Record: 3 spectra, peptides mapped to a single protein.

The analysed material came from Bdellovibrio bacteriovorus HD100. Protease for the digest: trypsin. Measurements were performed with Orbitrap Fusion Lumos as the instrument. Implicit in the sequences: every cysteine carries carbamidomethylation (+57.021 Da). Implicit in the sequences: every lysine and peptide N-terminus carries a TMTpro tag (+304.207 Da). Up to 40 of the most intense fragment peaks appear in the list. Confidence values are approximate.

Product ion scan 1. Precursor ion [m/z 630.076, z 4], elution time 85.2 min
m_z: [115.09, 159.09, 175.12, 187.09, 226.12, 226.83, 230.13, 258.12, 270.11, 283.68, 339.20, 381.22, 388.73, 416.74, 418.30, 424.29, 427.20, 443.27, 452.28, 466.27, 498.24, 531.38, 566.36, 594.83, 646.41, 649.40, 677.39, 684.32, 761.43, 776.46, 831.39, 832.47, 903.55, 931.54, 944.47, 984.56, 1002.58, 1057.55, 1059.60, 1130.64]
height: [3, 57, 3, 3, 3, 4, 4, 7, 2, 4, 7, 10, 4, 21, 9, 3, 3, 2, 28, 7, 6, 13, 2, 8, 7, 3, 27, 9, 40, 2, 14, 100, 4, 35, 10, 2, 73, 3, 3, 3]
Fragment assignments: y1+ +R at 175.12 | y3+ +HD at 427.20 | y4+ +A at 498.24 | y5+ +W at 684.32 | y6+ +F at 831.39 | y7+ +I at 944.47 | y8+ +I at 1057.55 | b1+ +F at 452.28 | b3+ +PQ at 677.39 | b4+ +V at 776.46 | a1+ at 424.29 | a3+ at 649.40 | int. PQ at 226.12 | int. WA-CO at 230.13 | int. WA at 258.12 | int. DGP at 270.11 | immonium W at 159.09
Candidate sequences:
#1 FPQVAATGDGPDIIFWAHDR | 0.99

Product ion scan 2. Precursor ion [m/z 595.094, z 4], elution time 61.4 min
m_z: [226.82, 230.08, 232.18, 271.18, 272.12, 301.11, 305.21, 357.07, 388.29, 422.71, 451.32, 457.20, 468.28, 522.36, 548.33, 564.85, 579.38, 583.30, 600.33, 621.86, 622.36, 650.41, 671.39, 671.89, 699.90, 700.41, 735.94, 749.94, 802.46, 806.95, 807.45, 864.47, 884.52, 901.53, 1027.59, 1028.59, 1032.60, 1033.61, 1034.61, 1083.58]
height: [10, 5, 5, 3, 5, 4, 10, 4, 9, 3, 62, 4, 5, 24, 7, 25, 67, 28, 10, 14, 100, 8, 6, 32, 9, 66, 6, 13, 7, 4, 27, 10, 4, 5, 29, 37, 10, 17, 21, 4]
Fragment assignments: y1+ +K at 451.32 | y2+ +A at 522.36 | y3+ +G at 579.38 | y4+ +A at 650.41 | b1+ +Y at 468.28 | b2+ +D at 583.30 | b4++ +IK at 564.85 | b5++ +D at 622.36 | b6++ +V at 671.89 | b7++ +G at 700.41 | b8++ +V at 749.94 | b9++ +D at 807.45 | b10++ +N at 864.47 | int. DN at 230.08 | int. DVG at 272.12 | int. DNA at 301.11 | whole tag at 305.21
Candidate sequences:
#1 YDIKDVGVDNAGAK | 0.99

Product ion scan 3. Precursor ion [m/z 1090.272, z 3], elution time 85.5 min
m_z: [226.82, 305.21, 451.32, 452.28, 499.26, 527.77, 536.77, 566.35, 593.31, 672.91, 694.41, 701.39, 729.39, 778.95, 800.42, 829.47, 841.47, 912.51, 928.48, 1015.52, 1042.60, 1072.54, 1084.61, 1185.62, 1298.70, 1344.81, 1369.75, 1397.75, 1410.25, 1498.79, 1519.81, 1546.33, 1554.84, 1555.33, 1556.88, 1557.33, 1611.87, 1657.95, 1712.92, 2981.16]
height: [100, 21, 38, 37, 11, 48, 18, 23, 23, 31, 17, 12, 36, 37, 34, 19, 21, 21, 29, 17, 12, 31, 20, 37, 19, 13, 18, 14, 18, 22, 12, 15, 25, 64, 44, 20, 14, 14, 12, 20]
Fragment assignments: y1+ +K at 451.32 | y2+ +D at 566.35 | y3+ +Q at 694.41 | y4+ +F at 841.47 | y5+ +A at 912.51 | y6+ +K at 1344.81 | y6++ at 672.91 | y8+ +PD at 1556.88 | y8++ at 778.95 | y9+ +T at 1657.95 | y9++ at 829.47 | y13++ at 1042.60 | b1+ +F at 452.28 | b4+ +GGY at 729.39 | b5+ +A at 800.42 | b6+ +Q at 928.48 | b7+ +S at 1015.52 | b8+ +G at 1072.54 | b9+ +L at 1185.62 | b10+ +L at 1298.70 | b11+ +A at 1369.75 | b12+ +E at 1498.79 | b13+ +I at 1611.87 | b14+ +T at 1712.92 | a4+ at 701.39 | whole tag at 305.21
Candidate sequences:
#1 FGGYAQSGLLAEITPDKAFQDK | 0.99

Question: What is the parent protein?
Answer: Maltose/maltodextrin-binding periplasmic protein (malE, P0AEX9, Escherichia coli).

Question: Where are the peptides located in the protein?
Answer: FPQVAATGDGPDIIFWAHDR (73-92), FGGYAQSGLLAEITPDKAFQDK (93-114), YDIKDVGVDNAGAK (202-215).

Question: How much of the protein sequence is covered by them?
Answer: 56 out of 396 residues (14%).